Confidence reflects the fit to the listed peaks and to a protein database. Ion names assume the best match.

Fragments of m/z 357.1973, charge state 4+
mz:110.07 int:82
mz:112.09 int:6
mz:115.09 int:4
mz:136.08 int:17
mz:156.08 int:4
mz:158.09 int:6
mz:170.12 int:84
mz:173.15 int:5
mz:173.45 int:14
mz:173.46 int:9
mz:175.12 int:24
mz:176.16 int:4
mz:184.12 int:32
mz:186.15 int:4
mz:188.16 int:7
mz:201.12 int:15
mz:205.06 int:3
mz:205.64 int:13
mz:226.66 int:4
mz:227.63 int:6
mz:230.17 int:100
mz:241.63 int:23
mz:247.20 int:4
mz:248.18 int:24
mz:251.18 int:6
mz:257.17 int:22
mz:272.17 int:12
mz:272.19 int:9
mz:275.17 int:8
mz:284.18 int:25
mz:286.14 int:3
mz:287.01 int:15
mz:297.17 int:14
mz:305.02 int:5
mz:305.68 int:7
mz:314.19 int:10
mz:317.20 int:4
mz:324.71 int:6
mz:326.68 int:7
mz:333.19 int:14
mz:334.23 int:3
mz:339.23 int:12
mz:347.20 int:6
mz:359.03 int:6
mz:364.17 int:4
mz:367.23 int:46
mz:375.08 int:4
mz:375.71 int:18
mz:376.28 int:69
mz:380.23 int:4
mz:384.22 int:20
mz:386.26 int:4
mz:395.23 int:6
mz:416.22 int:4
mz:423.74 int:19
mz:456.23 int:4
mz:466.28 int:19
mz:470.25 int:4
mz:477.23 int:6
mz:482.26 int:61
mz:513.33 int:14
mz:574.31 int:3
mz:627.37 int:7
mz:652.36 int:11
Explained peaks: 230.17 [cleaved tag], 110.07 [imm(H)], 376.28 [y1], 482.26 [b2], 367.23 [b1], 184.12 [b1^2+], 241.63 [b2^2+], 257.17 [y2^2+], 384.22 [y5-64^2+], 513.33 [y2], 339.23 [a1], 652.36 [b4], 314.19 [y3^2+], 326.68 [b4^2+], 305.68 [y3-17^2+], 627.37 [y3], 416.22 [y5^2+], 286.14 [internal DIG], 205.06 [internal GM[Oxidation]]
ID: [TMT6plex]-HDIGM[Oxidation]NHK[TMT6plex]
Assignment confidence: firm, 99%
Modifications: a TMT 6/10/11-plex tag on the N-terminus, oxidation on M5 and a TMT 6/10/11-plex tag on K8; Molecular formula: C55[13C]8H102N16[15N]2O17S; Monoisotopic mass: 1424.7600 Da; Error: +0.1 ppm; Matched intensity: 53%; Protein: Protein NDRG1 (NDRG1, Q92597); Position in protein: 63-70; Organism: Homo sapiens; Order taken from the database: none

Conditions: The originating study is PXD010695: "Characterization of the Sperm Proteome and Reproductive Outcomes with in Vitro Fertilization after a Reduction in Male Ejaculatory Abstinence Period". Organism: Homo sapiens. Recorded for this sample: material: sperm from semen; clinical group: normal. For digestion, trypsin was used. Acquisition details: instrument Orbitrap Fusion, fragmentation HCD.